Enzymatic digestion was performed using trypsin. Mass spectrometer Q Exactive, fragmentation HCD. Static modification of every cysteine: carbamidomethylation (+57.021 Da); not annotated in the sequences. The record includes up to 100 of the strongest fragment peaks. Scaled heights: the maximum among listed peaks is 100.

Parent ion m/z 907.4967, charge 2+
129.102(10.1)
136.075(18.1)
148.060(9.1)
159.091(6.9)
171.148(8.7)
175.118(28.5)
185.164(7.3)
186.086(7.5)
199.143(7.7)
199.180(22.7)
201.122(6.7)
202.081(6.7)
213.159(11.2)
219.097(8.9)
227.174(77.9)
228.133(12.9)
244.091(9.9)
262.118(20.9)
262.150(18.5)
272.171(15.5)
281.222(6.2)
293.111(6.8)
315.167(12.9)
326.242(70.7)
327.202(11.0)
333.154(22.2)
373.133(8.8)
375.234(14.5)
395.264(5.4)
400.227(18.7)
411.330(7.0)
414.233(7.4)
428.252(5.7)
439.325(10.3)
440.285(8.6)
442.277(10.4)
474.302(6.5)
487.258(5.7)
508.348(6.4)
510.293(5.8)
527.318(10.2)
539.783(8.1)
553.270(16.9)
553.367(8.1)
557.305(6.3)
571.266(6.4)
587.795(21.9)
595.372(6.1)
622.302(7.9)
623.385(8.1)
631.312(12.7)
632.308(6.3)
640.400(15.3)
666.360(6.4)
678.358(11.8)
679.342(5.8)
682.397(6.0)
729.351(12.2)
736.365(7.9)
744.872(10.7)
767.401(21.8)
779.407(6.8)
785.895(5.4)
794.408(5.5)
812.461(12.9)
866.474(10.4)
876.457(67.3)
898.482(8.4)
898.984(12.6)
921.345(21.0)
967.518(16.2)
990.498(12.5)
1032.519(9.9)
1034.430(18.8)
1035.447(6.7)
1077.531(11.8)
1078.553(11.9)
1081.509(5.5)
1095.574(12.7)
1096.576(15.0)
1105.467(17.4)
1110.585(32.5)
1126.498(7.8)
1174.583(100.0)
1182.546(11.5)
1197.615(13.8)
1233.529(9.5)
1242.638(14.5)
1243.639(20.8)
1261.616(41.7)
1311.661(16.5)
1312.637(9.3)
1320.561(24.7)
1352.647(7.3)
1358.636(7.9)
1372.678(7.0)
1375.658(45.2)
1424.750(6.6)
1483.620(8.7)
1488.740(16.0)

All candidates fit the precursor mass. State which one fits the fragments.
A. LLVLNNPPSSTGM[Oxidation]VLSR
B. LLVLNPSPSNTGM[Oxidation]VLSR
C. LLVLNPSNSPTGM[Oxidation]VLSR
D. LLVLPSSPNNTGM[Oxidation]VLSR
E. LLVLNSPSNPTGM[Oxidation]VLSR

Final answer: E, LLVLNSPSNPTGM[Oxidation]VLSR.

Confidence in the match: secure, 99%
Matched peaks:
y11: 1174.583
b2: 227.174
b3: 326.242
y8: 876.457
y13: 1375.658
y12: 1261.616
y11-CH4SO: 1110.585
y1: 175.118
a2: 199.180
y11++: 587.795
y2: 262.150
y13-CH4SO: 1311.661
y14: 1488.740
b6: 640.400
y3: 375.234
y12-CH4SO: 1197.615
y8-CH4SO: 812.461
internal-LN: 228.133
internal-LNS: 315.167
y12++: 631.312
precursor-NH3++: 898.984
y9: 990.498
y6: 678.358
y10: 1077.531
internal-LV: 213.159
internal-VLN: 327.202
y14++: 744.872
b4: 439.325
internal-LVLN: 440.285
precursor-H2O++: 898.482
b5: 553.367
y12-H2O++: 622.302
y13-NH3: 1358.636
y14-NH3++: 736.365
internal-VLNS: 414.233
internal-LV-CO: 185.164
a4: 411.330
y7: 779.407
internal-NS: 202.081
internal-LS: 201.122
y14-CH4SO: 1424.750
y4: 474.302
y15++: 794.408
y15-NH3++: 785.895